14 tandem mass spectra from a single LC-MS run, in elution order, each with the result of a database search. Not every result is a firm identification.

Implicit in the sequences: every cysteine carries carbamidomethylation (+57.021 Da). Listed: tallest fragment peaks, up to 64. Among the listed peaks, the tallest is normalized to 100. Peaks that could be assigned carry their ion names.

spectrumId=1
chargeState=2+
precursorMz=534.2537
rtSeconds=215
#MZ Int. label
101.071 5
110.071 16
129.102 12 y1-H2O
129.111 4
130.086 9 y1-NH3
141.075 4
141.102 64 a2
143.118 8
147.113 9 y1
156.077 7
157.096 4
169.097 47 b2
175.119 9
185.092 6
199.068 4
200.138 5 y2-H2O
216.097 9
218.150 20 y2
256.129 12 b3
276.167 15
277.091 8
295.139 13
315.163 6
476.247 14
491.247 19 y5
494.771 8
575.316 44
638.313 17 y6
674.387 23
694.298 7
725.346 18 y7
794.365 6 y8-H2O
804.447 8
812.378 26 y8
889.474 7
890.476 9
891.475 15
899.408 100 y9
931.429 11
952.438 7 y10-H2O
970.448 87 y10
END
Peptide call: PASSSFGSEAK
Probability correct: 90%

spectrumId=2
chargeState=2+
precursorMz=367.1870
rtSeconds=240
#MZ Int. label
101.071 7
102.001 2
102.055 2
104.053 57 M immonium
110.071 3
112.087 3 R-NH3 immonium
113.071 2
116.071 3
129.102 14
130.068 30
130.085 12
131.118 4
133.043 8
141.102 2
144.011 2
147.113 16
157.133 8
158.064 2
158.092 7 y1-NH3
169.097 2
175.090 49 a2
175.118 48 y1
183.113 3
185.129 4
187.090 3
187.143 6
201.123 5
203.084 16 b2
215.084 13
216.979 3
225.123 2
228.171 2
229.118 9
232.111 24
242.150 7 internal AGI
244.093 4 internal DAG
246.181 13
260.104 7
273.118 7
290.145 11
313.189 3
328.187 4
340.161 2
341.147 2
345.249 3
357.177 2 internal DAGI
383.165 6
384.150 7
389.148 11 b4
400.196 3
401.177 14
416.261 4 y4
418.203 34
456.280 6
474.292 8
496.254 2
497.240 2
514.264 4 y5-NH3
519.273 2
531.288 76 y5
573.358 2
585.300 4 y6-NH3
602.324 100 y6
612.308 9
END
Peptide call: MADAGIR
Probability correct: 40%
Also possible: MADAGLR, 40%
Leucine and isoleucine cannot be told apart here.

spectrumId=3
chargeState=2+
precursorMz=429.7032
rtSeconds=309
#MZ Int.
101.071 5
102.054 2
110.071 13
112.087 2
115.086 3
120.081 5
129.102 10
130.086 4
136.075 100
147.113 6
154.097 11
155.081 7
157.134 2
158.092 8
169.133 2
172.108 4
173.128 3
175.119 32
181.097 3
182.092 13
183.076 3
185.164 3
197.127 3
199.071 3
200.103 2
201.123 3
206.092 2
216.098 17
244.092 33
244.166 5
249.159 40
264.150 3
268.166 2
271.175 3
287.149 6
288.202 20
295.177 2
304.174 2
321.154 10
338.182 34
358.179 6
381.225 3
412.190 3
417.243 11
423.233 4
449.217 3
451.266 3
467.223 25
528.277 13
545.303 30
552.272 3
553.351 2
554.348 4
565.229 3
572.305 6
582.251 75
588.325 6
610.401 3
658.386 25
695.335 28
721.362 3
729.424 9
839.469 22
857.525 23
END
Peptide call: unidentified

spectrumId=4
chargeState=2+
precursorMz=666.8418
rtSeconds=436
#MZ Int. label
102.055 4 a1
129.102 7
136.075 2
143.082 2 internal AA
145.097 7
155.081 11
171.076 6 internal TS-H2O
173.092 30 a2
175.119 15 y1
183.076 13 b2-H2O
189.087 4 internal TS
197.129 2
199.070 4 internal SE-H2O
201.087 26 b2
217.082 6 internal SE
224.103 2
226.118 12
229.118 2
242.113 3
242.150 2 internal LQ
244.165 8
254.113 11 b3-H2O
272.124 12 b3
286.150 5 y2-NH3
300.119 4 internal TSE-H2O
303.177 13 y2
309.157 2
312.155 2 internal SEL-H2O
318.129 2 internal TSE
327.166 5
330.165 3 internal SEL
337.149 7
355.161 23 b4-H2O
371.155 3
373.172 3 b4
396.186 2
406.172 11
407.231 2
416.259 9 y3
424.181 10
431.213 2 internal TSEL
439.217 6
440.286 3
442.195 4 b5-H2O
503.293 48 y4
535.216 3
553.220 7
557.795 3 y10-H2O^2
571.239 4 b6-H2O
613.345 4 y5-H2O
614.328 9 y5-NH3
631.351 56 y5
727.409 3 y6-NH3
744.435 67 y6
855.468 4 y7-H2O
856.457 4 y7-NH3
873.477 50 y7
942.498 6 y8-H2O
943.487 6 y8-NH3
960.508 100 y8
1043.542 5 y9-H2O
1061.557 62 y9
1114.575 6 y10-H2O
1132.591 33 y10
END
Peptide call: EAATSELQSIQR
Probability correct: 99%

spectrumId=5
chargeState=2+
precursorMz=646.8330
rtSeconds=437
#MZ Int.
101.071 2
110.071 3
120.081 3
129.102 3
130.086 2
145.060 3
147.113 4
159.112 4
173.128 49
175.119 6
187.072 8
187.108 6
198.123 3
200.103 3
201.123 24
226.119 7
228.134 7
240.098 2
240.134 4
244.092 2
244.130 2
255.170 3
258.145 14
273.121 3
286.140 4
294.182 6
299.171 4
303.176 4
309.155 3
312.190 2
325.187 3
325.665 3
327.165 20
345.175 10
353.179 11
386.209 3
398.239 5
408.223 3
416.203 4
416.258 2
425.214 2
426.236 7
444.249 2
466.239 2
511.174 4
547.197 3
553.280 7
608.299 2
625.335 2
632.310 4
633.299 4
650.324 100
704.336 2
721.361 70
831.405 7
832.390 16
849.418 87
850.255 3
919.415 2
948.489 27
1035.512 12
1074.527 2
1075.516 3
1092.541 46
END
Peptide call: unassigned

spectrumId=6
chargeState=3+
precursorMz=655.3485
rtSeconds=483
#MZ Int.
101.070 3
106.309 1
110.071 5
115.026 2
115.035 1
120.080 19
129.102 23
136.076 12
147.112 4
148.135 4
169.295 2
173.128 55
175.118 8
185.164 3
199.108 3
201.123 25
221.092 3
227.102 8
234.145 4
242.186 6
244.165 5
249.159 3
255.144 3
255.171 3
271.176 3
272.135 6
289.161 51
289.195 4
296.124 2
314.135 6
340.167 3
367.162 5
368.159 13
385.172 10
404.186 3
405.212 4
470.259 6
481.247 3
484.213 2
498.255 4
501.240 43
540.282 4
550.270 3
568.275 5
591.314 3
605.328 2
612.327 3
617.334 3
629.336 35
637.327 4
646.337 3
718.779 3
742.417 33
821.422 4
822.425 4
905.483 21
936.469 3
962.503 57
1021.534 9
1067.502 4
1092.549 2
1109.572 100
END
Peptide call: no confident match
Part of the spectrum fits: TVFGYLKPDNR (2+), giving y1 175.118, b2 201.123, y2 289.161, y3 404.186, b4 405.212, y4 501.240, b5 568.275, y5 629.336, y6 742.417, y7 905.483, y8 962.503, b9 1021.534, y9 1109.572

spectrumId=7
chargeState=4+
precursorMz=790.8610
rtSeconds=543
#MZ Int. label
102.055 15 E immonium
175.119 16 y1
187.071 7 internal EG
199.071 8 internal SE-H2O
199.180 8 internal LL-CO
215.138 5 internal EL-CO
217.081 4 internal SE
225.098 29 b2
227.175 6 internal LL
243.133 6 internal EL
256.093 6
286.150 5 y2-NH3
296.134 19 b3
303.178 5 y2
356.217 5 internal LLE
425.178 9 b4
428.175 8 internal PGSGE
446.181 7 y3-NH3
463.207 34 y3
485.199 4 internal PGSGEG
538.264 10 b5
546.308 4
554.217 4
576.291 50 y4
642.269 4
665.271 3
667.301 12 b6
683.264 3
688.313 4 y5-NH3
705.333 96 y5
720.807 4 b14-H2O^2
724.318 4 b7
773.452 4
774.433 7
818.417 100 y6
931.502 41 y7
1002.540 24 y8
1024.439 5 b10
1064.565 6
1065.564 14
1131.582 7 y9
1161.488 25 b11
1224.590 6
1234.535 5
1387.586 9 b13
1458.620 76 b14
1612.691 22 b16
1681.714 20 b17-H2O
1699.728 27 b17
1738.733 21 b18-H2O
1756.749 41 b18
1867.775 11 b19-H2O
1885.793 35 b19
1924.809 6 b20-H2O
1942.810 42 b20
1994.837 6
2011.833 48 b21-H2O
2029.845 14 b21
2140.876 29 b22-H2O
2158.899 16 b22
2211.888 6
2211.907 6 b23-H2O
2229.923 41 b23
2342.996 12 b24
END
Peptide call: SHAELEGNGEHPEAPGSGEGSEALLEICQR
Probability correct: 99%

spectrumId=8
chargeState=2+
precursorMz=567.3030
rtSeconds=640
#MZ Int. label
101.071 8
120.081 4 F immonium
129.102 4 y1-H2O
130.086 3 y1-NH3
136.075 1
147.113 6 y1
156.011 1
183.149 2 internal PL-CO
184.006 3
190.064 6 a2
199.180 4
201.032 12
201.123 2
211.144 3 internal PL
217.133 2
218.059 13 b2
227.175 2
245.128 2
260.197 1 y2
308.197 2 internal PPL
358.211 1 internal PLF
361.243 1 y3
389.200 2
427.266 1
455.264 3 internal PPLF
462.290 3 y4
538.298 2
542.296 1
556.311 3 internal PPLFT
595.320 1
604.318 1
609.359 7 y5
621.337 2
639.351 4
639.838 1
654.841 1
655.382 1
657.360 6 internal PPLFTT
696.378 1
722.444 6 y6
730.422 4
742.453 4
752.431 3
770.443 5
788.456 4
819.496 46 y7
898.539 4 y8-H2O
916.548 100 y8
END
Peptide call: GCPPLFTTLK
Probability correct: 99%

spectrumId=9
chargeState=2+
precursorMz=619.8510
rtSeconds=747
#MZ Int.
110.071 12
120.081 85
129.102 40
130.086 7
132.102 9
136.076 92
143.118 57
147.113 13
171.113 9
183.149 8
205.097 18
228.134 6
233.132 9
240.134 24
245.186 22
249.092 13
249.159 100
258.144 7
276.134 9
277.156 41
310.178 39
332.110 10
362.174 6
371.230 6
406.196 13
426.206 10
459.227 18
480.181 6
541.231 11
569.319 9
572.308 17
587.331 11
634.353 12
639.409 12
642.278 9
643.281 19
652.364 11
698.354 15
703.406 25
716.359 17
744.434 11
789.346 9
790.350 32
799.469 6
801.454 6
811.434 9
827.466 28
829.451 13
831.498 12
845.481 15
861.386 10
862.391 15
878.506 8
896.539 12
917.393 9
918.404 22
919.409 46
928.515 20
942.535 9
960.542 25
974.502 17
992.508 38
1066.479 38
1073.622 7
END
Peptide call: none found

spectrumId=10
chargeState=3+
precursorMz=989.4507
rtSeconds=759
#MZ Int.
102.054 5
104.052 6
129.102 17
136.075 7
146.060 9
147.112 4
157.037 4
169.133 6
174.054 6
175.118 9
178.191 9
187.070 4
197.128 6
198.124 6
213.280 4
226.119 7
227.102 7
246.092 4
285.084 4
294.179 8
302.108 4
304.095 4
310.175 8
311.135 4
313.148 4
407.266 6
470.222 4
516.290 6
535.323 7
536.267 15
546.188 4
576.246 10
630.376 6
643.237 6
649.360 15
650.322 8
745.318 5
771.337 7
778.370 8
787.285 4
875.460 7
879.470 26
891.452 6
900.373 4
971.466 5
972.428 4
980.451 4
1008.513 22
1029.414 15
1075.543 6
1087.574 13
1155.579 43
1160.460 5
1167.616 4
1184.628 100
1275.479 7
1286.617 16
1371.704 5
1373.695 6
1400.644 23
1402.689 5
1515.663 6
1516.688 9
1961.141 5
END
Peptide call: no peptide assigned

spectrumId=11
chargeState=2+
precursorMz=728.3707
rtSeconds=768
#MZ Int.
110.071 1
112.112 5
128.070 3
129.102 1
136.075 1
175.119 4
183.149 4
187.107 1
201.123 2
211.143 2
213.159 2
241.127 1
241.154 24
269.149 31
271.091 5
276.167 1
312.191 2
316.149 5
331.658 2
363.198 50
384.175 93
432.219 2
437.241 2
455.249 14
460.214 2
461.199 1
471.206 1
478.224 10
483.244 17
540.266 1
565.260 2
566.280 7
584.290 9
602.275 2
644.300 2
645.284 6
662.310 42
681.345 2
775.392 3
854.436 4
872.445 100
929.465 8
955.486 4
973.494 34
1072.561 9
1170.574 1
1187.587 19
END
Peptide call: not identified

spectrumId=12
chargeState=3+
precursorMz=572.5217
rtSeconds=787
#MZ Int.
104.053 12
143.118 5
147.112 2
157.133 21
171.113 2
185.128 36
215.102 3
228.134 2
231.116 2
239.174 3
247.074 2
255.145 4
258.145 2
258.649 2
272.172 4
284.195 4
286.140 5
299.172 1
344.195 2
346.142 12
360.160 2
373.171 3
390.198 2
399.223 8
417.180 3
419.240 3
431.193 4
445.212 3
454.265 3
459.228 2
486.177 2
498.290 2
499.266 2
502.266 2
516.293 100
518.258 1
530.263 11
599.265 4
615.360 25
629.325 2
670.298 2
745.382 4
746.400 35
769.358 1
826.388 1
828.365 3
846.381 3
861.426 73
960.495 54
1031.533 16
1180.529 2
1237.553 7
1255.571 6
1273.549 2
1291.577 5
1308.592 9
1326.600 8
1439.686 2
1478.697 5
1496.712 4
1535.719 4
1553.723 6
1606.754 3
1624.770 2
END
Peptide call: not identified

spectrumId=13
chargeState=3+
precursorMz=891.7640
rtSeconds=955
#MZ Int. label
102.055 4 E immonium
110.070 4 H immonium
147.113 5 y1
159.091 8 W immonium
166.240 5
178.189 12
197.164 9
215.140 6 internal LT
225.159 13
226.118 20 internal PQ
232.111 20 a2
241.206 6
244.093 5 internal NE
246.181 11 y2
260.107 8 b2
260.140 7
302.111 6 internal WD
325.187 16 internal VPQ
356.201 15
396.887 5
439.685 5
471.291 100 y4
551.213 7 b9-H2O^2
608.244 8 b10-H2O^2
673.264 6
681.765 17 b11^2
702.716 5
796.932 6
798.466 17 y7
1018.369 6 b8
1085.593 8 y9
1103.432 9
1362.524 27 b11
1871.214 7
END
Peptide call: CVNDMHNFTNEILTWDLVPQVK
Probability correct: 90%

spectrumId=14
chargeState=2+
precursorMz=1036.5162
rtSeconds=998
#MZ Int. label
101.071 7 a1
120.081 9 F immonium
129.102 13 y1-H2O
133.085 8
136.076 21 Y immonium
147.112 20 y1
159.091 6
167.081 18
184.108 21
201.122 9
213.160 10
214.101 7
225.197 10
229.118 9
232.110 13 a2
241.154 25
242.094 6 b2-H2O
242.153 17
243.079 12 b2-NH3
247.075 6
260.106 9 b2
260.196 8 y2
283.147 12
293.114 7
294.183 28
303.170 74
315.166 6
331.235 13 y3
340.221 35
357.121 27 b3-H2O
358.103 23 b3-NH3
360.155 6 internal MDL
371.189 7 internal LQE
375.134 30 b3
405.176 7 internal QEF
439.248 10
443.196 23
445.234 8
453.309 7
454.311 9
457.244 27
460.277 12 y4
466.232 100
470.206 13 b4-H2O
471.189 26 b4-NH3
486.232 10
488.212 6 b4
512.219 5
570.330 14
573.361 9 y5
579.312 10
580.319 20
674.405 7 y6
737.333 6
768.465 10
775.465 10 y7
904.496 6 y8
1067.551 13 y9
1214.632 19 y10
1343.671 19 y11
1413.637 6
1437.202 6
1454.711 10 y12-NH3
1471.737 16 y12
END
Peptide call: QMDLLQEFYETTLEALK
Probability correct: 99%

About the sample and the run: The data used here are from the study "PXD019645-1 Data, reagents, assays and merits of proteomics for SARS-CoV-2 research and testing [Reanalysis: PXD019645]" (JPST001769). The data also served to build spectral libraries for DIA and PRM assays of SARS-CoV-2 proteins. Cell line proteomes, likely fractionated for deep coverage and in part stable isotope labelled; LC-MS/MS on Orbitrap Fusion Lumos; reprocessed with MaxQuant. Digest: trypsin. The data come from Orbitrap Fusion Lumos.